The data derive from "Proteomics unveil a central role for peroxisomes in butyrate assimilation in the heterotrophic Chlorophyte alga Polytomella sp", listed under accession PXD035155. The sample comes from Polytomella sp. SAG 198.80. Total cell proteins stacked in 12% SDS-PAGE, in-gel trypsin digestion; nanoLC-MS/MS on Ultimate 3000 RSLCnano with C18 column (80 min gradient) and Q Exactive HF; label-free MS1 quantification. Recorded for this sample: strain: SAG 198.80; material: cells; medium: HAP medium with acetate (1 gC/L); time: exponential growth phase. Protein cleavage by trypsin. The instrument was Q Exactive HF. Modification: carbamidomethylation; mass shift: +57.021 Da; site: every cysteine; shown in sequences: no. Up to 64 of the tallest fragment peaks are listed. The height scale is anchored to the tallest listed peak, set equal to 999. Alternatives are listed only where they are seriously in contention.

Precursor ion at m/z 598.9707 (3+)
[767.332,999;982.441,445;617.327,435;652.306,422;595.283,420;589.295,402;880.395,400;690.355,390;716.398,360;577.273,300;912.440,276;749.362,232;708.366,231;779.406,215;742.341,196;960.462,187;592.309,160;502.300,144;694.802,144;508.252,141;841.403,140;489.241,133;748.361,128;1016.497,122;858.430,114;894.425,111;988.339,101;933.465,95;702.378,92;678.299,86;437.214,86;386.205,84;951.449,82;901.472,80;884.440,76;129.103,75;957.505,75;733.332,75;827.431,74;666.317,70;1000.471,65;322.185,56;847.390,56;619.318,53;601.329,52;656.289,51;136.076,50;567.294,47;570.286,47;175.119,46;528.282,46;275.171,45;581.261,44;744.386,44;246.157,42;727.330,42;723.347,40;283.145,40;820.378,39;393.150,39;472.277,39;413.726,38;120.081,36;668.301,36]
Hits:
- AIHDASIAN[+0.9840]GQVDVQQK: 0.99
Mods: deamidation on N9
Monoisotopic mass: 1793.8908 Da
Backbone bonds with an ion: 12 of 16
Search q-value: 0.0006
Protein match: t-SNARE coiled-coil homology domain-containing protein (PPAR00522_LOCUS442, A0A7S0UIU0)
Location: 63-79
Neutral mass: 1793.890 Da
Stretches of unproven order: A1-H3, V14-Q15, Q16-K17
Annotated peaks:
* 129.103 = y1-H2O
* 275.171 = y2
* 322.185 = b3
* 386.205 = y3-NH3
* 413.726 = y7-H2O 2+
* 437.214 = b4
* 502.300 = y4
* 508.252 = b5
* 577.273 = b6-H2O
* 592.309 = y11-NH3 2+
* 595.283 = b6
* 617.327 = y5
* 690.355 = b7-H2O
* 708.366 = b7
* 716.398 = y6
* 779.406 = b8
* 827.431 = y7-NH3
* 884.440 = y8-NH3
* 894.425 = b9
* 901.472 = y8
* 951.449 = b10
* 1016.497 = y9